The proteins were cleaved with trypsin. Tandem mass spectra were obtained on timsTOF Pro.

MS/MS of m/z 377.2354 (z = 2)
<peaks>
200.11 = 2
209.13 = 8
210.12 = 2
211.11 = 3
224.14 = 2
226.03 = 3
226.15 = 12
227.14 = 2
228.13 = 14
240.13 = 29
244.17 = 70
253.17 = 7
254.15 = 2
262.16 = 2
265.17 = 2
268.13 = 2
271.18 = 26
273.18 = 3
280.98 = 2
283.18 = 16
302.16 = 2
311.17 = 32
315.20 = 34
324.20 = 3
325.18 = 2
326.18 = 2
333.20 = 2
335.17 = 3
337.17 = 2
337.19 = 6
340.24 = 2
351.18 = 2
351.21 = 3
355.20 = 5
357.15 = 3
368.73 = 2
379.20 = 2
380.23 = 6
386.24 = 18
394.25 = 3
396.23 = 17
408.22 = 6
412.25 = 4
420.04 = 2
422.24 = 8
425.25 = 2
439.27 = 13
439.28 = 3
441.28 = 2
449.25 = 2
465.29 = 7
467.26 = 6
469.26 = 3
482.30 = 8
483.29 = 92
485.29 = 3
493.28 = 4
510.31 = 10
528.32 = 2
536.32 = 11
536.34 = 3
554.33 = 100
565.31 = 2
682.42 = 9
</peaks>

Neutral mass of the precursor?
That works out to 752.456 Da: (m/z − 1.00728) × 2.

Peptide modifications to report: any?
Negative.

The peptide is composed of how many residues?
8 residues.

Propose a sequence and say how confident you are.
AKAPAAPK 99%

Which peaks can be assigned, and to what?
ion	m/z
y2-NH3	227.14
int APA	240.13
y2	244.17
b3-H2O	253.17
b3-NH3	254.15
b3	271.18
int APAA	311.17
y3	315.20
y7-NH3(2+)	333.20
int PAAP	337.19
b4-NH3	351.21
precursor-NH3(2+)	368.73
y4	386.24
b5-NH3	422.24
b5	439.27
y5	483.29
b6-NH3	493.28
b6	510.31
y6	554.33
y7	682.42

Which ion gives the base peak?
It is y6 at m/z 554.33: the last 6 residues (APAAPK), charge 1+.